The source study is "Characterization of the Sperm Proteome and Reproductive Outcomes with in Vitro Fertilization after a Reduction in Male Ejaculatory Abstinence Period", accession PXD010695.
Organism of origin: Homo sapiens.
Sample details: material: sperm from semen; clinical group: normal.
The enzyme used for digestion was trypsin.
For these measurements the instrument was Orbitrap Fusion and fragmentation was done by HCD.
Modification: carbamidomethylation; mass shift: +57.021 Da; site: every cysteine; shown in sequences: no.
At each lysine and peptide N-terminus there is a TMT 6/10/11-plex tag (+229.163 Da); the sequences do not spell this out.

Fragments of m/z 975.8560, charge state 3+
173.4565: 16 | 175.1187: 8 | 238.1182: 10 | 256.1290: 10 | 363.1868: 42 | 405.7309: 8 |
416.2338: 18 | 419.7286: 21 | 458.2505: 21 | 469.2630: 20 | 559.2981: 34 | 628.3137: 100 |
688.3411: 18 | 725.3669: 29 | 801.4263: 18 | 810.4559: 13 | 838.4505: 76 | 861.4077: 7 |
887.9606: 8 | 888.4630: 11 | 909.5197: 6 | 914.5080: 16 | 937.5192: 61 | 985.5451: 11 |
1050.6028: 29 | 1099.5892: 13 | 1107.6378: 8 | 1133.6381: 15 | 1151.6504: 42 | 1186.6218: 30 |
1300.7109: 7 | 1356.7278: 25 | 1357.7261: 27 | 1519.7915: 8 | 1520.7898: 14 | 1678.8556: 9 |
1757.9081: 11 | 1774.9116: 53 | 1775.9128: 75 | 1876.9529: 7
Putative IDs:
1) GEPDPIVLTPGTYGLSNALLETPWR: 99%
Mods: only the fixed ones | Chemical formula: C131[13C]4H210N31[15N]O40 | Monoisotopic mass: 2924.5487 Da | Share of listed intensity explained: 84% | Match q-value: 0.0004 | From protein: Transport and Golgi organization protein 2 homolog (TANGO2, Q6ICL3) | Position in protein: 141-165 | Order taken from the database: G1-E2, P3-D4, P10-T12, G14-L15, P23-W24
Annotated peaks:
175.1187	y1
458.2505	y3
559.2981	y4
688.3411	y5
801.4263	y6
914.5080	y7
985.5451	y8
1099.5892	y9
1186.6218	y10
1356.7278	y12
1519.7915	y13
1774.9116	y16
887.9606	y16²⁺
416.2338	b2
628.3137	b4
725.3669	b5
838.4505	b6
937.5192	b7
1050.6028	b8
1151.6504	b9
1133.6381	b9-H2O
810.4559	a6
909.5197	a7
238.1182	internal-TPG-H2O
256.1290	internal-TPG
888.4630	y16²⁺ M+1
1357.7261	y12 M+1
1520.7898	y13 M+1
1775.9128	y16 M+1